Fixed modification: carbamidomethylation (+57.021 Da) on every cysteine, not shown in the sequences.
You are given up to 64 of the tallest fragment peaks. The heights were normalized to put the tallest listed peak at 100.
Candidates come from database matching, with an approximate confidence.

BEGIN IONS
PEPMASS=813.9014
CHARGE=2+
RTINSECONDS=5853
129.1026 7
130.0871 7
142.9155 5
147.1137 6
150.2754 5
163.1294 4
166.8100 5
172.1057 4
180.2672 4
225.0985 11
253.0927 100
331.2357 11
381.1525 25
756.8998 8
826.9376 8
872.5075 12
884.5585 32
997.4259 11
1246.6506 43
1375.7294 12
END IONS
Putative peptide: DHQGSETIEIGEAIK
Confidence in the match: very likely, 90%
Runners-up: none
Modifications: none
Monoisotopic mass: 1625.7897 Da
Error: -0.9 ppm
Matched intensity: 73%
Bonds covered: 6 of 14
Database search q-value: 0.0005
Observed mass: 1625.788 Da
Stretches of unproven order: D1-H2, G4-T7, I8-E9, I10-E12, A13-I14
Fragment matches:
253.09 b2
1246.65 y12
381.15 b3
872.51 y8
997.43 b9
331.24 y3
225.10 a2
129.10 y1-18
130.09 y1-17
147.11 y1

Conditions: Sample details: organism: Helicobacter pylori. The digest was prepared with trypsin.